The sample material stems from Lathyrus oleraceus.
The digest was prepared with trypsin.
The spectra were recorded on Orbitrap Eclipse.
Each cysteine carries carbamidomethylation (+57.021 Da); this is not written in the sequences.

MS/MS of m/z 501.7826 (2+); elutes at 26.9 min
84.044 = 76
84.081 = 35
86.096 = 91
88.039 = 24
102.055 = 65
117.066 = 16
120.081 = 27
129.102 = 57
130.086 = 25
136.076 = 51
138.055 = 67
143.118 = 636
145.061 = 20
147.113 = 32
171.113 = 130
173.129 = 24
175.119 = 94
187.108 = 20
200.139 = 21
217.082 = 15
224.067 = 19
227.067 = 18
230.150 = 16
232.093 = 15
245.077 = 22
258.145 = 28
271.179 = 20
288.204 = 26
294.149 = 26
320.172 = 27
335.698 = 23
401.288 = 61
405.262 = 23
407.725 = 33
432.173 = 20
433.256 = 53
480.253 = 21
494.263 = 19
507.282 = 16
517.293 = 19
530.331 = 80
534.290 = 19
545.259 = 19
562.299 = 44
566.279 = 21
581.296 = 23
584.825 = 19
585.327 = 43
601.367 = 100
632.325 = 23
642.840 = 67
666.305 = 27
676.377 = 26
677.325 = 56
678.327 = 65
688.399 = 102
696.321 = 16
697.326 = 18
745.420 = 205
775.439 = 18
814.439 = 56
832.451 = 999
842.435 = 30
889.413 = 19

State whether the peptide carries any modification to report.
Modifications to report: none.

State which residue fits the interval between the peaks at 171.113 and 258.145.
Here the gap is 87.032, a match for serine (S) with its residue mass of 87.032.

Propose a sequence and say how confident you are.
{"AVSGSAEIIR": "99%"}

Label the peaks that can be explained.
y1 (175.119); y2 (288.204); y3 (401.288); y4 (530.331); y5 (601.367); y6 (688.399); y7 (745.420); y8 (832.451); b2 (171.113); b3 (258.145); y2-NH3 (271.179); y6-H2O++ (335.698); y8-H2O (814.439); y8-H2O++ (407.725); a2 (143.118); a3 (230.150); internal SG-CO (117.066); internal SG (145.061); internal VS (187.108); internal SGS (232.093); imm(E-H2O) (84.044); imm(L/I) (86.096); imm(E) (102.055)
Looks chimeric with: RYLEDEDSSLM(+15.99)K (3+), giving y1 (147.113); y2 (294.149); b2 (320.172); b3 (433.256); y4 (494.263); b4 (562.299); y5 (581.296); b5 (677.325); y6 (696.321)